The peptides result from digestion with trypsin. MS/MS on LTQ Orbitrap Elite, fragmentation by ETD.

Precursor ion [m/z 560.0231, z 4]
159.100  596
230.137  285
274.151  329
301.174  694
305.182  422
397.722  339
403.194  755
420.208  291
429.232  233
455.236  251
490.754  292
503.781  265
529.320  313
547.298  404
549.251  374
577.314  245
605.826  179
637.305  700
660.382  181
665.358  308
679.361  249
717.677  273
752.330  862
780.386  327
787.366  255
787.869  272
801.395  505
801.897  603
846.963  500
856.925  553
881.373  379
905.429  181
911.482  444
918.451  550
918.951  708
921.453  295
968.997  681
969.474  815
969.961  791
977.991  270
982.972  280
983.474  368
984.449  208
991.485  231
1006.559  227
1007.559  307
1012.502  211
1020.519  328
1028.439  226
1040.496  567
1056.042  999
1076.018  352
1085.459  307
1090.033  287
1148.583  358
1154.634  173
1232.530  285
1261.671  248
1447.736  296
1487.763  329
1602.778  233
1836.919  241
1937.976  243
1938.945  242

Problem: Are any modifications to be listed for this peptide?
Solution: The answer is no.

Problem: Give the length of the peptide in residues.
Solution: Residues: 20.

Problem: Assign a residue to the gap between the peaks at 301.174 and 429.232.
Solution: They sit 128.058 apart, and that matches glutamine (Q) (residue mass 128.059).

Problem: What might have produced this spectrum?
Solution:
#1 AQGEHPDEFGFLLDHVQAAR, probability 99%

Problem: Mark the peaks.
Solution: 159.100 [z1]; 230.137 [z2]; 274.151 [c3]; 301.174 [z3]; 403.194 [c4]; 429.232 [z4]; 503.781 [z9^2+]; 577.314 [z10^2+]; 605.826 [z11^2+]; 637.305 [c6]; 665.358 [z6]; 679.361 [z12^2+]; 752.330 [c7]; 780.386 [z7]; 787.366 [c14^2+]; 787.869 [c14^2+ isotope]; 801.395 [z14^2+]; 801.897 [z14^2+ isotope]; 881.373 [c8]; 905.429 [c16^2+]; 918.451 [z16^2+]; 918.951 [z16^2+ isotope]; 982.972 [z17^2+]; 983.474 [z17^2+ isotope]; 1006.559 [z9]; 1007.559 [z9+1]; 1028.439 [c9]; 1040.496 [c19^2+]; 1085.459 [c10]; 1154.634 [z10+1]; 1232.530 [c11]; 1487.763 [z13+1]

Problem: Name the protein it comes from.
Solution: Plexin-A3 (Plxna3, P70208), residues 1094 to 1113.

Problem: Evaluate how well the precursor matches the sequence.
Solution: Error -1.3 ppm vs. calculated m/z 560.0238.

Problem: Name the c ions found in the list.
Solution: c3, c4, c6, c7, c8, c9, c10, c11, c14, c16 and c19.

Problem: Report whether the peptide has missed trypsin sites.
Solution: None were missed.